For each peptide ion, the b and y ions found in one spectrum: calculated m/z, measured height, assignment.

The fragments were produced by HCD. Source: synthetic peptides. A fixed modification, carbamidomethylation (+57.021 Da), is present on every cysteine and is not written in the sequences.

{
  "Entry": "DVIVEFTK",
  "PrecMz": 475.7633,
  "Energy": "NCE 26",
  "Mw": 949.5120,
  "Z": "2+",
  "mz_array": [147.113,215.103,248.160,312.174,328.187,368.716,395.229,418.250,427.255,524.271,556.298,623.340,736.424],
  "intensity_array": [0.020,0.360,0.053,0.002,0.078,0.092,0.093,0.004,0.010,0.223,0.001,0.550,1.000],
  "ann": ["y1","b2","y2","y5 2+","b3","y6 2+","y3","y7 2+","b4","y4","b5","y5","y6"]
}

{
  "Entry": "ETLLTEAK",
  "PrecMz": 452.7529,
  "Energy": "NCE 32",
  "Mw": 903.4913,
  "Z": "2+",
  "mz_array": [147.113,218.150,231.098,281.166,337.708,344.182,347.193,448.240,457.266,561.324,674.408,775.456],
  "intensity_array": [0.159,0.559,0.163,0.011,0.026,0.070,0.174,1.000,0.008,0.770,0.356,0.053],
  "ann": ["y1","y2","b2","y5 2+","y6 2+","b3","y3","y4","b4","y5","y6","y7"]
}

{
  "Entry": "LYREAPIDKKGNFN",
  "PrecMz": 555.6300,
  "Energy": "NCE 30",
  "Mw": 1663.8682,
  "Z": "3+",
  "mz_array": [133.061,277.155,280.129,281.653,317.171,354.195,365.698,411.709,422.240,433.256,479.753,516.777,543.801,552.296,562.298,579.289,607.848,633.336,636.359,693.380,694.868,707.383,730.388,766.915,776.399,822.410,843.472,935.495,958.499,1032.547,1086.594],
  "intensity_array": [0.536,0.014,0.131,0.011,0.164,0.233,1.000,0.115,0.062,0.032,0.056,0.140,0.028,0.054,0.111,0.156,0.081,0.869,0.061,0.227,0.038,0.135,0.048,0.477,0.122,0.427,0.144,0.071,0.291,0.035,0.043],
  "ann": ["y1","b2","y2","b4 2+","b5 2+","y6 2+","b6 2+","y7 2+","b7 2+","b3","b8 2+","y9 2+","b9 2+","y10 2+","b4","y5","b10 2+","b5","b11 2+","b12 2+","y12 2+","y6","b6","b13 2+","y13 2+","y7","b7","y8","b8","y9","b9"]
}

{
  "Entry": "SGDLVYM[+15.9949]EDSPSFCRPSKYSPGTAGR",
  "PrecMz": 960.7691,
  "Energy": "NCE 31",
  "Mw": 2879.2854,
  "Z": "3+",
  "mz_array": [145.061,175.119,260.088,373.172,472.240,558.299,635.304,638.841,645.331,718.857,782.339,792.391,808.395,835.907,884.433,927.949,985.463,1049.984,1120.575,1123.502,1205.034,1254.568],
  "intensity_array": [0.066,0.043,1.000,0.631,0.179,0.072,0.057,0.051,0.035,0.039,0.051,0.042,0.040,0.024,0.248,0.565,0.204,0.240,0.067,0.129,0.273,0.039],
  "ann": ["b2","y1","b3","b4","b5","y6","b6","y12 2+","y7","y13 2+","b7","y14 2+","y8","y15 2+","y16 2+","y17 2+","y18 2+","y19 2+","y11","y20 2+","y21 2+","y22 2+"]
}

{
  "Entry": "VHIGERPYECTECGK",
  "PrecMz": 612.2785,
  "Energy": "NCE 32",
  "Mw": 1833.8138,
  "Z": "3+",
  "mz_array": [147.113,204.134,237.135,350.219,364.165,493.208,541.275,594.255,650.276,714.798,736.335,743.308,754.286,799.851,868.380,883.328,1081.542,1143.445],
  "intensity_array": [0.044,0.093,0.530,0.104,0.143,0.040,0.021,0.031,0.041,0.017,0.020,0.705,0.028,1.000,0.051,0.012,0.025,0.042],
  "ann": ["y1","y2","b2","b3","y3","y4","b9 2+","y5","y10 2+","y11 2+","b12 2+","y12 2+","y6","y13 2+","y14 2+","y7","b9","y9"]
}

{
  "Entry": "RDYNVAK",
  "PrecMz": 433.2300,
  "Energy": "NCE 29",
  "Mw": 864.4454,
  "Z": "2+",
  "mz_array": [147.113,218.150,272.135,275.124,317.218,324.659,435.199,549.242,594.325,648.310,709.352,719.347],
  "intensity_array": [0.447,0.305,0.041,0.094,0.012,0.034,0.107,1.000,0.032,0.663,0.011,0.498],
  "ann": ["y1","y2","b2","b4 2+","y3","b5 2+","b3","b4","y5","b5","y6","b6"]
}

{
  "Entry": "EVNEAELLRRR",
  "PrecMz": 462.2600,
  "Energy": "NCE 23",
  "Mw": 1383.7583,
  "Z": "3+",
  "mz_array": [175.119,229.118,244.164,300.706,343.161,357.248,421.770,457.288,472.204,521.809,578.831,605.831,628.365],
  "intensity_array": [0.021,0.073,0.002,0.006,0.009,0.031,0.069,0.323,0.004,0.205,1.000,0.010,0.047],
  "ann": ["y1","b2","y3 2+","y4 2+","b3","y5 2+","y6 2+","y7 2+","b4","y8 2+","y9 2+","b10 2+","y10 2+"]
}

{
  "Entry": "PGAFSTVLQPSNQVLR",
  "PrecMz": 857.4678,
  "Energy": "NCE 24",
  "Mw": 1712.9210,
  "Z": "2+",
  "mz_array": [155.081,175.119,226.119,288.203,373.187,387.271,460.219,515.330,561.267,629.373,660.335,716.405,744.912,773.419,780.431,808.941,813.458,901.478,941.516,998.531,1054.600,1085.563,1153.669,1254.716,1341.749,1426.733,1488.817,1539.817],
  "intensity_array": [0.014,0.036,0.063,0.027,0.110,0.019,0.080,0.005,0.049,0.012,0.173,0.023,0.016,0.202,0.011,0.005,1.000,0.455,0.365,0.006,0.453,0.005,0.122,0.082,0.088,0.006,0.019,0.013],
  "ann": ["b2","y1","b3","y2","b4","y3","b5","y4","b6","y5","b7","y6","y13 2+","b8","y14 2+","y15 2+","y7","b9","y8","b10","y9","b11","y10","y11","y12","b14","y13","b15"]
}